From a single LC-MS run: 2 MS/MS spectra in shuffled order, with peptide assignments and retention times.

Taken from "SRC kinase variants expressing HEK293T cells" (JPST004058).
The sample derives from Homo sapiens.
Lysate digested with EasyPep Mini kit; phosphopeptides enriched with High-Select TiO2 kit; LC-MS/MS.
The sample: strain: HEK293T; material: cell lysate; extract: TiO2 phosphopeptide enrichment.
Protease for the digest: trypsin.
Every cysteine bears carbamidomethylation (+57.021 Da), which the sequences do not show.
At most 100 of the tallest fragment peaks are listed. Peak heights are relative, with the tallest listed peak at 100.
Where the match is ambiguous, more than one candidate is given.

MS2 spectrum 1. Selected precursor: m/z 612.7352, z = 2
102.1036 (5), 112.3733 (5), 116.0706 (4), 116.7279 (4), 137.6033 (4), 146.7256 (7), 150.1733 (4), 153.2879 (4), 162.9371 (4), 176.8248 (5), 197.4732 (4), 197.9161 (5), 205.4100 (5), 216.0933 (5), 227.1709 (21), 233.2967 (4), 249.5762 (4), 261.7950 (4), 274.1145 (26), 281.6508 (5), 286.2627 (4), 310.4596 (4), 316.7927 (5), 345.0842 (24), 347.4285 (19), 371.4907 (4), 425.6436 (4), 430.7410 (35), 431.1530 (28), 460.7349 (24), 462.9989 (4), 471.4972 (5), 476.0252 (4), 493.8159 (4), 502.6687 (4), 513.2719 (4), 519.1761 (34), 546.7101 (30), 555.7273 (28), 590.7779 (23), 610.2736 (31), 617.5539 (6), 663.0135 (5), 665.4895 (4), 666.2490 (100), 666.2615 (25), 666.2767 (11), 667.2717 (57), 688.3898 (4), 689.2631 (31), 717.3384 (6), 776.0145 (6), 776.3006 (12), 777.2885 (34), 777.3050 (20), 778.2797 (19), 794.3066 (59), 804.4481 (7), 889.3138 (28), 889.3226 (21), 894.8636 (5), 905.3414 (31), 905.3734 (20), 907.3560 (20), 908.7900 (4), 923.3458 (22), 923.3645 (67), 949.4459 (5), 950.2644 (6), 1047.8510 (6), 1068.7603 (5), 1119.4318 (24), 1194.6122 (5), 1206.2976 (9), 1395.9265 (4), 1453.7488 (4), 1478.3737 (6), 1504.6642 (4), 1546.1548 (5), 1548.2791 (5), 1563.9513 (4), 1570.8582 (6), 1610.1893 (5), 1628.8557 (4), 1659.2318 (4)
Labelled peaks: 274.1145 is a2, 431.1530 is b3, 519.1761 is y3, 666.2490 is y4, 776.3006 is y5-18, 794.3066 is y5, 905.3414 is y6-18, 923.3458 is y6
Peptide: DWEQFEY(ph)K - very strong
Recorded at 31.9 min

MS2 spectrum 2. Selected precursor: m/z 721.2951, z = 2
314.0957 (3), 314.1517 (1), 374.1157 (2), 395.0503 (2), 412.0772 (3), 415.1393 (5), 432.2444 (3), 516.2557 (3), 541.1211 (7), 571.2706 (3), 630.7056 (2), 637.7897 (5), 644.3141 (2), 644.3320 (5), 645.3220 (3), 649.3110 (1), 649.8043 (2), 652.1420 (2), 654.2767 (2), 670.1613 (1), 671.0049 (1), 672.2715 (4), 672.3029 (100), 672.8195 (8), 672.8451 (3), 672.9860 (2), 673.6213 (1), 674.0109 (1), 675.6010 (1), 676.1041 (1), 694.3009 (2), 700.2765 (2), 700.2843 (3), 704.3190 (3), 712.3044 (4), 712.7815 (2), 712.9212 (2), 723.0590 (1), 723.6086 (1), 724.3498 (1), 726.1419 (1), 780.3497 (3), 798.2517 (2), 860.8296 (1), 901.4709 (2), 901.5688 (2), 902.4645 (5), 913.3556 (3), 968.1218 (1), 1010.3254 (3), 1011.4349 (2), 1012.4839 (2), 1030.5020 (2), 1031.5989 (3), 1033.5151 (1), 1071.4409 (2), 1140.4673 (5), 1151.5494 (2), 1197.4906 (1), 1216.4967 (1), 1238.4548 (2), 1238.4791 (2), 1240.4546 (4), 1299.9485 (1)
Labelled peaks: 314.0957 is b3-98, 314.1517 is y6-17^2, 412.0772 is b3, 432.2444 is y4, 541.1211 is b4, 571.2706 is y10-18^2, 637.7897 is y11^2, 644.3320 is y6, 652.1420 is b5-18, 670.1613 is b5, 672.3029 is parent-98^2, 700.2765 is b6-98, 712.7815 is parent-17^2, 798.2517 is b6, 901.4709 is y8, 1010.3254 is b8, 1011.4349 is b9-98, 1012.4839 is y9-18, 1030.5020 is y9, 1140.4673 is b10-98, 1197.4906 is b11-98, 1238.4548 is b10
Peptide: S(ph)DEEEKPDVEGK - very strong
Recorded at 13.2 min